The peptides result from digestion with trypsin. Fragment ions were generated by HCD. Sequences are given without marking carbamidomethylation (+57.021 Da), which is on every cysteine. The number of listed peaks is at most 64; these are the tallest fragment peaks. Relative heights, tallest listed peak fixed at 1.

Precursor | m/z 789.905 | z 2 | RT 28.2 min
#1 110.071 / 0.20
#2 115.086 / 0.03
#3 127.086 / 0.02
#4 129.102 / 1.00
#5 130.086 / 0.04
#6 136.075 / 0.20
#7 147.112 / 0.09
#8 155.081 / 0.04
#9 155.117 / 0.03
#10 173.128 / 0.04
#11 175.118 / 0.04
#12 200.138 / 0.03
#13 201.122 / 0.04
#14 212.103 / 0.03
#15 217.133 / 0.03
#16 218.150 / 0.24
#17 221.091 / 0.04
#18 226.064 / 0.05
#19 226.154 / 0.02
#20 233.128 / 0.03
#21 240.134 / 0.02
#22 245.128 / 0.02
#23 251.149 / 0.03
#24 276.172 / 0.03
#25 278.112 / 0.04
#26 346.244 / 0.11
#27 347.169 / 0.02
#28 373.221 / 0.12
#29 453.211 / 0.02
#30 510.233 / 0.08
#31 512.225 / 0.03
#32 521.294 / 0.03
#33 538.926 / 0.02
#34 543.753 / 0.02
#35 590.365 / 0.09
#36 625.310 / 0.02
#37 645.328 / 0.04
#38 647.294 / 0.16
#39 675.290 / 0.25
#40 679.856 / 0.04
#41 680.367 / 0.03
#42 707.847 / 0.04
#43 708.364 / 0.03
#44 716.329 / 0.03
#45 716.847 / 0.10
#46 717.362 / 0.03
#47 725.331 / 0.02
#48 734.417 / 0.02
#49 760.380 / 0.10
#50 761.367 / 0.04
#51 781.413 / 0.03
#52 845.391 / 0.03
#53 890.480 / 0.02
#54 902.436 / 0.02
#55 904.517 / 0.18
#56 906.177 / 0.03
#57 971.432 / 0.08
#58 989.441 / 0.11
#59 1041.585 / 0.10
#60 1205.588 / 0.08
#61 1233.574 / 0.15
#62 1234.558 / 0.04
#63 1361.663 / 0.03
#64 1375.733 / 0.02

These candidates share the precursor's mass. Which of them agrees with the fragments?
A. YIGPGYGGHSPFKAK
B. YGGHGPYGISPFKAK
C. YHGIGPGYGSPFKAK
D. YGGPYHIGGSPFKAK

D, i.e. YGGPYHIGGSPFKAK. Matching the b and y ions to the spectrum gives 10 for A, 13 for B, 13 for C and 19 for D.

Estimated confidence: 0.99
Peaks accounted for: 129.102 y1-H2O+; 675.290 b6+; 218.150 y2+; 136.075 Y immonium; 110.071 H immonium; 904.517 y9+; 647.294 a6+; 1233.574 b12+; 373.221 internal-PFK; 989.441 b10+; 346.244 y3+; 1041.585 y10+; 716.847 b14++; 590.365 y5+; 147.112 y1+; 971.432 b10-H2O+; 201.122 y2-NH3+; 707.847 b14-H2O++; 278.112 b3+; 221.091 b2+; 155.081 internal-GP; 679.856 y13++; 130.086 y1-NH3+; 200.138 y2-H2O+; 708.364 y14++; 521.294 y10++; 212.103 internal-GGP; 1361.663 b13+; 217.133 internal-PF-CO; 276.172 internal-FK; 845.391 b8+; 251.149 internal-HI; 245.128 internal-PF; 734.417 y7+; 625.310 internal-PYHIGG; 127.086 internal-GP-CO; 543.753 b11++